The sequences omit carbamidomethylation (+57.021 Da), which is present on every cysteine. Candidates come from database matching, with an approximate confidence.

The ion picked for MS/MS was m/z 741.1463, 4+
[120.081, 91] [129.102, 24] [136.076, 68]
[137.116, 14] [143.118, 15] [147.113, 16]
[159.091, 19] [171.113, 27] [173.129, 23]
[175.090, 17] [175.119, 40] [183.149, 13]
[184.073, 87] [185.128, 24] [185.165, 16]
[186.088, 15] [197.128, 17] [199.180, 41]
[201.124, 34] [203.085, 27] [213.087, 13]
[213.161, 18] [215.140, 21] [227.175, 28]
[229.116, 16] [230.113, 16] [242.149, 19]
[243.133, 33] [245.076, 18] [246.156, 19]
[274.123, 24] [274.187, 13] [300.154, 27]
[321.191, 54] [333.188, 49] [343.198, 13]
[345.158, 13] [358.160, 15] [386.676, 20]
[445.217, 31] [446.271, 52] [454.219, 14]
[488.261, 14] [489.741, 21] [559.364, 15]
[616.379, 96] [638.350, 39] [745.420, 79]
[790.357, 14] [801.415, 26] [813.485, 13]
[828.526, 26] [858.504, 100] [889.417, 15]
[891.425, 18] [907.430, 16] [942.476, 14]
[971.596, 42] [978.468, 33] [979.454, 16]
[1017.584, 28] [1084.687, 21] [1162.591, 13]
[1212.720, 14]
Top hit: MAAAFNTTVAALEDELTQLILEGLISAR (confident, 99%)
Molecular formula: C130H217N33O43S | Theoretical neutral mass: 2960.5529 Da | Protein match: COP9 signalosome complex subunit 1 (GPS1, Q13098) | Observed mass: 2960.556 Da | Order not fixed by the main ion series: M1-A2, F5-V9, A11-L12, E13-T17
Interpreted peaks: imm(F) (120.081) | int(VA-CO) (143.118) | int(VA) (171.113) | int(TV-CO) (173.129) | a2 (175.090) | y1 (175.119) | int(AL) (185.128) | int(LT-H2O) (197.128) | int(LI-CO) (199.180) | int(TV) (201.124) | b2 (203.085) | int(LT) (215.140) | int(LI) (227.175) | int(TQ) (230.113) | int(QL) (242.149) | int(LE) (243.133) | int(ED) (245.076) | y2 (246.156) | b3 (274.123) | int(LEG) (300.154) | y3 (333.188) | int(LTQ) (343.198) | b4 (345.158) | int(LED) (358.160) | y4 (446.271) | y5 (559.364) | y6 (616.379) | y7 (745.420) | b8-H2O (790.357) | y8 (858.504) | b9-H2O (889.417) | b9 (907.430) | y9 (971.596) | b10 (978.468) | y10 (1084.687) | b12 (1162.591) | y11 (1212.720)

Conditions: Sample from Homo sapiens. Conditions of this sample: material: cells. The protease here was trypsin. Precursor fragmentation: HCD.